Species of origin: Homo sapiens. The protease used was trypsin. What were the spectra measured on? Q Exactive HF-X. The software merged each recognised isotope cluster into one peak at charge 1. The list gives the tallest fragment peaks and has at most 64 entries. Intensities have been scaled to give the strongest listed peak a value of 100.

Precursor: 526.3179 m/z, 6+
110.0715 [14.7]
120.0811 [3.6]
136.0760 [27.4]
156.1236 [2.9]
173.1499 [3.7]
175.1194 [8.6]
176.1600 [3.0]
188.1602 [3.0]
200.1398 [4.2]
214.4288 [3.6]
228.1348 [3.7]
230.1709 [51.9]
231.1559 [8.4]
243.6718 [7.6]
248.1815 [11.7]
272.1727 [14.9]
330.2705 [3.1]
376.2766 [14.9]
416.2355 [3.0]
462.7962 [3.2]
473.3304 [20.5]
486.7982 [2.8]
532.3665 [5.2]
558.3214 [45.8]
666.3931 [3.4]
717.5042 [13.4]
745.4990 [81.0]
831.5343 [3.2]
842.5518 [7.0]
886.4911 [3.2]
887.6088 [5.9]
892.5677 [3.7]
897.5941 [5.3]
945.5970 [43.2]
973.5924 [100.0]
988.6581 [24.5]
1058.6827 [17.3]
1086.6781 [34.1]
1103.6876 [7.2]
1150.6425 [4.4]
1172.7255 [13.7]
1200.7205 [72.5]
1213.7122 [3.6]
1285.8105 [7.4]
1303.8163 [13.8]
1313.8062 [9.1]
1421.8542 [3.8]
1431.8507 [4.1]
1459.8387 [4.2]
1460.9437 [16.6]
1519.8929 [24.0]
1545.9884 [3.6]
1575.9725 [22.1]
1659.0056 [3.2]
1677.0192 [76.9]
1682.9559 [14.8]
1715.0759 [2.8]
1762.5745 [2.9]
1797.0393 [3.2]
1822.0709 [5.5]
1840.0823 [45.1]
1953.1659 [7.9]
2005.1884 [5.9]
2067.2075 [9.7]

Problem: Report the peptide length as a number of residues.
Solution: 18 residues in total.

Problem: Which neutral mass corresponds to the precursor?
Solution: By the relation M = (m/z − 1.00728) × 6, M is 3151.864 Da.

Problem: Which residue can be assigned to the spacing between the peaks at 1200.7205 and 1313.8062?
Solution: The distance between the peaks is 113.0857, which fits the residue mass of leucine or isoleucine (L/I), 113.0841.

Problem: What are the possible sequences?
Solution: (+229.16)-TGK(+229.16)PMINLYTDK(+229.16)DTGK(+229.16)PK(+229.16)
Confidence in the match: almost certain, 99%
Could also be: none in contention

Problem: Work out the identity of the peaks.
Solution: y_1 = 376.2766, y_2 = 473.3304, y_4 = 887.6088, y_5 = 988.6581, y_6 = 1103.6876, y_7 = 1460.9437, y_8 = 1575.9725, y_9 = 1677.0192, y_10 = 1840.0823, y_11 = 1953.1659, y_12 = 2067.2075, b_3 = 745.4990, b_4 = 842.5518, b_5 = 973.5924, b_6 = 1086.6781, b_7 = 1200.7205, b_8 = 1313.8062, y_9-H2O = 1659.0056, y_10-H2O = 1822.0709, b_9-NH3 = 1459.8387, a_3 = 717.5042, a_5 = 945.5970, a_6 = 1058.6827, a_7 = 1172.7255, a_8 = 1285.8105, int. IN-CO = 200.1398, int. IN = 228.1348, imm. Y = 136.0760, intact tag = 230.1709